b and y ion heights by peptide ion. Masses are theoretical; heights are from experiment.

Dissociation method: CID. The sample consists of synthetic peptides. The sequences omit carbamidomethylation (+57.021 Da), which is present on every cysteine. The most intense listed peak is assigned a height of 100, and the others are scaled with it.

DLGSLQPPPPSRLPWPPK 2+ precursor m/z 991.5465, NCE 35
341.218 <22> y3
373.172 <3> b4
486.256 <6> b5
539.314 <2> y9(2+)
587.840 <19> y10(2+)
614.314 <7> b6
624.350 <7> y5
636.367 <12> y11(2+)
684.893 <90> y12(2+)
711.367 <2> b7
728.401 <3> b14(2+)
737.434 <3> y6
748.922 <2> y13(2+)
805.464 <7> y14(2+)
808.420 <6> b8
821.441 <3> b15(2+)
848.980 <5> y15(2+)
869.967 <8> b16(2+)
877.491 <7> y16(2+)
893.536 <3> y7
905.473 <3> b9
918.494 <7> b17(2+)
934.033 <26> y17(2+)
980.568 <3> y8
1077.620 <9> y9
1174.673 <18> y10
1245.659 <4> b12
1271.726 <28> y11
1358.743 <15> b13
1368.779 <100> y12
1496.837 <1> y13
1641.875 <46> b15
1835.980 <2> b17

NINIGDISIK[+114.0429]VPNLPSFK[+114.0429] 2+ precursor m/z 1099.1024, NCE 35
342.177 <2> b3
408.224 <4> y2
455.261 <3> b4
495.256 <2> y3
592.309 <36> y4
627.310 <3> b6
705.393 <7> y5
740.394 <10> b7
819.436 <2> y6
827.426 <6> b8
871.975 <1> y14(2+)
916.489 <100> y7
928.517 <2> y15(2+)
940.510 <10> b9
985.539 <7> y16(2+)
1015.557 <22> y8
1042.081 <7> y17(2+)
1182.648 <6> b10
1257.695 <24> y9
1281.716 <32> b11
1370.779 <7> y10
1378.769 <2> b12
1457.811 <19> y11
1492.812 <2> b13
1570.895 <6> y12
1605.896 <16> b14
1685.922 <2> y13
1742.944 <9> y14
1789.981 <1> b16
1856.028 <2> y15
1937.049 <3> b17

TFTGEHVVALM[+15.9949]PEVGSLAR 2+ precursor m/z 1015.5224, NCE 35
503.294 <9> y5
602.362 <9> y6
673.294 <18> b6
747.909 <14> y14(2+)
772.362 <59> b7
828.457 <100> y8
840.941 <9> y16(2+)
871.431 <57> b8
891.464 <9> y17(2+)
892.948 <5> b17(2+)
942.468 <39> b9
964.999 <2> y18(2+)
975.493 <50> y9
1055.552 <43> b10
1088.577 <30> y10
1159.614 <73> y11
1202.587 <57> b11
1258.682 <82> y12
1357.751 <23> y13
1428.683 <5> b13
1494.810 <7> y14
1527.751 <7> b14
1855.926 <2> b18

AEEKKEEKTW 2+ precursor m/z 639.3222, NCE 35
201.087 <6> b2
205.097 <11> y1
306.145 <40> y2
330.130 <11> b3
410.714 <9> y6(2+)
422.706 <2> b7(2+)
434.240 <15> y3
458.225 <8> b4
474.761 <11> y7(2+)
486.753 <85> b8(2+)
537.277 <100> b9(2+)
539.282 <47> y8(2+)
563.282 <9> y4
586.320 <19> b5
603.804 <6> y9(2+)
692.325 <13> y5
715.362 <17> b6
820.420 <49> y6
844.405 <25> b7
948.515 <15> y7
972.500 <70> b8
1077.557 <6> y8

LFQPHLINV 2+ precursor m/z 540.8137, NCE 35
232.129 <26> y2
261.160 <40> b2
345.213 <7> y3
389.218 <30> b3
410.737 <15> y7(2+)
425.253 <5> b7(2+)
458.297 <9> y4
482.274 <64> b8(2+)
484.272 <15> y8(2+)
486.271 <1> b4
595.356 <8> y5
623.330 <6> b5
692.409 <100> y6
736.414 <16> b6
820.468 <77> y7
849.498 <66> b7
963.541 <6> b8
967.536 <5> y8

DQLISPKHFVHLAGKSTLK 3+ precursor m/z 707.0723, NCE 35
244.093 <20> b2
260.197 <1> y2
357.177 <23> b3
409.261 <1> y8(2+)
448.277 <6> y4
460.253 <2> b8(2+)
470.261 <7> b4
477.790 <20> y9(2+)
527.324 <4> y10(2+)
533.788 <8> b9(2+)
557.293 <3> b5
576.372 <9> y5
583.322 <30> b10(2+)
600.859 <7> y11(2+)
633.393 <13> y6
651.851 <17> b11(2+)
654.346 <8> b6
669.388 <45> y12(2+)
733.436 <6> y13(2+)
743.912 <18> b13(2+)
772.423 <7> b14(2+)
782.441 <34> b7
817.514 <18> y8
825.478 <89> y15(2+)
836.470 <11> b15(2+)
879.986 <1> b16(2+)
882.020 <100> y16(2+)
919.500 <4> b8
930.510 <9> b17(2+)
938.562 <31> y17(2+)
954.573 <9> y9
987.052 <28> b18(2+)
1002.591 <3> y18(2+)
1053.641 <3> y10
1066.568 <7> b9
1165.636 <7> b10
1200.710 <1> y11
1337.769 <2> y12

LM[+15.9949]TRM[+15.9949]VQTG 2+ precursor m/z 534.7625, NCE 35
177.087 <14> y2
261.127 <6> b2
305.146 <7> y3
362.174 <2> b3
382.693 <7> b6(2+)
404.214 <1> y4
446.723 <88> b7(2+)
478.220 <6> y8(2+)
497.246 <100> b8(2+)
518.276 <12> b4
551.249 <1> y5
665.311 <6> b5
707.350 <5> y6
764.379 <33> b6
808.398 <20> y7
892.438 <63> b7

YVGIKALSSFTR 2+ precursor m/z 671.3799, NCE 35
263.139 <14> b2
320.160 <24> b3
355.695 <2> y6(2+)
423.235 <3> y3
433.245 <7> b4
455.261 <14> y8(2+)
510.267 <10> y4
511.803 <3> y9(2+)
540.314 <52> y10(2+)
561.340 <3> b5
589.848 <16> y11(2+)
597.299 <33> y5
632.377 <10> b6
710.383 <40> y6
745.461 <9> b7
781.420 <100> y7
832.493 <3> b8
909.515 <76> y8
919.525 <1> b9
1022.599 <4> y9
1079.621 <28> y10
1167.641 <2> b11

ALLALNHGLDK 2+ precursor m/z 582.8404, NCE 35
185.128 <11> b2
262.140 <7> y2
298.213 <17> b3
342.177 <2> y6(2+)
369.250 <17> b4
375.224 <2> y3
398.719 <4> y7(2+)
432.245 <16> y4
434.238 <21> y8(2+)
482.334 <11> b5
490.780 <100> y9(2+)
547.322 <10> y10(2+)
569.304 <14> y5
596.377 <1> b6
683.347 <37> y6
733.436 <10> b7
790.457 <4> b8
796.431 <48> y7
867.468 <62> y8
903.541 <15> b9
980.552 <29> y9
1018.568 <21> b10

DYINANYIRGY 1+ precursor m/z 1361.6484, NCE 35
577.262 <1> b5
671.351 <2> y5
785.394 <1> y6
854.368 <4> b7
856.431 <3> y7
970.474 <1> y8
1083.558 <6> y9
1123.553 <12> b9
1180.575 <3> b10
1246.621 <100> y10

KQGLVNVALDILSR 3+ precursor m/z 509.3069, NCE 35
157.595 <2> b3(2+)
175.119 <16> y1
244.663 <5> y4(2+)
262.151 <64> y2
263.671 <7> b5(2+)
302.177 <2> y5(2+)
314.182 <2> b3
320.692 <1> b6(2+)
358.719 <33> y6(2+)
370.227 <15> b7(2+)
375.235 <66> y3
394.237 <20> y7(2+)
405.745 <60> b8(2+)
427.266 <7> b4
443.771 <17> y8(2+)
462.287 <90> b9(2+)
488.319 <35> y4
500.793 <13> y9(2+)
519.801 <32> b10(2+)
526.335 <4> b5
550.327 <2> y10(2+)
576.343 <69> b11(2+)
603.346 <81> y5
606.869 <2> y11(2+)
632.885 <100> b12(2+)
635.380 <2> y12(2+)
640.378 <23> b6
676.401 <33> b13(2+)
699.409 <7> y13(2+)
716.430 <66> y6
739.446 <23> b7
787.467 <14> y7
810.483 <21> b8
886.536 <2> y8
1038.594 <3> b10